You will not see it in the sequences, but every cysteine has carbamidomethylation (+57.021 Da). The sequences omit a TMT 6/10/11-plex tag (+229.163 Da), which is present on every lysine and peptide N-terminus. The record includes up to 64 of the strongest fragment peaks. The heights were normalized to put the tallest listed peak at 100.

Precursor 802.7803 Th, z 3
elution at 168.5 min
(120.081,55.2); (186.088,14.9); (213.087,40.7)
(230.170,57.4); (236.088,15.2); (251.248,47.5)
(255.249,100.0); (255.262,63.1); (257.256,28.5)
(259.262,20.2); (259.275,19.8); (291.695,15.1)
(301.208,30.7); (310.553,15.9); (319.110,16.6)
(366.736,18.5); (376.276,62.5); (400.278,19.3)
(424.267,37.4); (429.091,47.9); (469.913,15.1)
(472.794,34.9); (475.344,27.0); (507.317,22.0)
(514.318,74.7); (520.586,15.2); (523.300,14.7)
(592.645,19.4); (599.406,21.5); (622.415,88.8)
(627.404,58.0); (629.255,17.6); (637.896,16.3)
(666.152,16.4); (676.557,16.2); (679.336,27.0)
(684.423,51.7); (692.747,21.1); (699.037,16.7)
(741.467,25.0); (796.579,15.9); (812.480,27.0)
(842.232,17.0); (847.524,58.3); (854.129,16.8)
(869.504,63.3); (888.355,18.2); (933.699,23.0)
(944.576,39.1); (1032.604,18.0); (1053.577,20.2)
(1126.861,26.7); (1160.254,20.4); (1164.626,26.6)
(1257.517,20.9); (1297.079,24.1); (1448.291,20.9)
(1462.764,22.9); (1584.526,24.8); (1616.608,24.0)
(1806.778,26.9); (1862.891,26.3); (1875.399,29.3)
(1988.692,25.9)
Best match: AVNLGQGFPDFSPPQFVK 99%
Mods: only the fixed ones
Calculated mass: 2405.3149 Da
Mass error: +1.7 ppm
Intensity explained: 43%
Bonds covered: 12 of 17
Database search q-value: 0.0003
From protein: Kynurenine--oxoglutarate transaminase 3 (A0A3Q2FY75)
Protein positions: 56-73
Protein's organism: Cyprinodon variegatus
Neutral mass: 2405.319 Da
Identified fragments:
- y3, 622.42
- b3, 514.32
- b7, 869.50
- y1, 376.28
- y5, 847.52
- b4, 627.40
- cleaved tag, 230.17
- imm(F), 120.08
- b5, 684.42
- y6, 944.58
- y5 2+, 424.27
- y6 2+, 472.79
- b1, 301.21
- b6, 812.48
- y2, 475.34
- b12, 1462.76
- a4, 599.41
- y17 2+, 1053.58
- b2, 400.28

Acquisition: The specimen is from Cyprinodon variegatus. The proteins underwent trypsin digestion. Tandem mass spectra were obtained on LTQ Orbitrap Elite.